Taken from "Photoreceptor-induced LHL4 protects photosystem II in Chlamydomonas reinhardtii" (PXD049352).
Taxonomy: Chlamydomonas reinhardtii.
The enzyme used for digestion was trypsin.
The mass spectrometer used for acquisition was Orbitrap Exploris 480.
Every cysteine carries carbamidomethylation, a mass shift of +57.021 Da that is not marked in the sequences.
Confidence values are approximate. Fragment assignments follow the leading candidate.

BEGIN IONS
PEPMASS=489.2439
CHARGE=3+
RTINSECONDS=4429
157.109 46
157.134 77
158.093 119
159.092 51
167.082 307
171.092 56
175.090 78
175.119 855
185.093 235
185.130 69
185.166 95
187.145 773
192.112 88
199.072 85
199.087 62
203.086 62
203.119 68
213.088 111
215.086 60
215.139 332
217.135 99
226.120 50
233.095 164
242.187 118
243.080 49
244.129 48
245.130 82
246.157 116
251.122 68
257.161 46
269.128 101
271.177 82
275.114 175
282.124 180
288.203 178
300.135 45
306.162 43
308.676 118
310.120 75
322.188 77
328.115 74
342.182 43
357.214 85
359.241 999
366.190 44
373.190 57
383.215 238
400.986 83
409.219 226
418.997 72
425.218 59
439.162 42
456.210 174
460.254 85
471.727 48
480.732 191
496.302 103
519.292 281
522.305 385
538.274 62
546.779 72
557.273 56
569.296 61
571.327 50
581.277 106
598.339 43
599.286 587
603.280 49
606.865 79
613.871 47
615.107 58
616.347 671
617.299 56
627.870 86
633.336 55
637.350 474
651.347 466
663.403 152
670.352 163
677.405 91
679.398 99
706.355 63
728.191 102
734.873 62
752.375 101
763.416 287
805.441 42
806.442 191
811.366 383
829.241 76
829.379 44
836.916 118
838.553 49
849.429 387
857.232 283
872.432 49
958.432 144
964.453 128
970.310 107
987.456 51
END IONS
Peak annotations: y1 (175.119), y2 (288.203), y3 (359.241), y5 (637.350), y6 (752.375), y7 (849.429), y7 2+ (425.218), y8 (964.453), y9 2+ (546.779), b5 (617.299), b7 (829.379), y1-H2O (157.109), y1-NH3 (158.093), y2-NH3 (271.177), b2-H2O (243.080), b5-H2O (599.286), b7-H2O (811.366), b8-H2O (958.432), a2 (233.095), internal-DPD (328.115), internal-LKD (357.214), internal-KDPD (456.210)
Best match: EMLKDPDFMALR
Posterior probability: 99%
Other possibilities: none
Formula: C64H104N16O19S2
Error: -0.4 ppm
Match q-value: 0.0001
Protein match: Calcium-transporting ATPase (CHLRE_09g388850v5, A0A2K3DDM4)
Protein positions: 649-660
Species: Chlamydomonas reinhardtii
Precursor neutral mass: 1464.710 Da